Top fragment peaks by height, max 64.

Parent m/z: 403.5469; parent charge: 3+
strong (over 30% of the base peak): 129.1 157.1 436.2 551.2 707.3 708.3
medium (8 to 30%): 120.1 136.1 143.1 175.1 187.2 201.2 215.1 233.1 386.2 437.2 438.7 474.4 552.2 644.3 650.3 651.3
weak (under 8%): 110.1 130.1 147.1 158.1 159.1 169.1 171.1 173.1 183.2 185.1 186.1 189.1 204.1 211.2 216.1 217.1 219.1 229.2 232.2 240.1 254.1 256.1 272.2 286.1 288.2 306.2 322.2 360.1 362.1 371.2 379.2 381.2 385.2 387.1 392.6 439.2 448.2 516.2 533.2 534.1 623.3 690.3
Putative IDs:
* GEVSGLTKDFR (75%)
* EKEAKASGGFGK (5%)
Precursor neutral mass: 1207.619 Da
Explained peaks, assuming the first: [(175.1, "y1"), (322.2, "y2"), (187.2, "b2"), (286.1, "b3"), (644.3, "b7"), (157.1, "y1-H2O"), (120.1, "imm(F)")]

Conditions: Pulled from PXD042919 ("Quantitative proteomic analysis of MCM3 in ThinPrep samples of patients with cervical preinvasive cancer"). The sample was prepared from Homo sapiens. Pilot clinical proteomics study testing whether proteins measured in residual ThinPrep cervical cytology samples (notably MCM3 and EVPL) can discriminate women with no lesion (NILM), ASC-US and low-grade lesion or worse (≥LSIL). These runs are the label-free DDA shotgun analyses of individual patient ThinPrep samples, measured in monthly batches on two Orbitrap instruments; targeted PRM was used for quantification. Sample conditions: material: cervical cytology cells (ThinPrep liquid-based sample); method: Orbitrap Fusion Lumos, DDA. The digest was prepared with trypsin. Expect fragment mass errors of up to 0.5 m/z.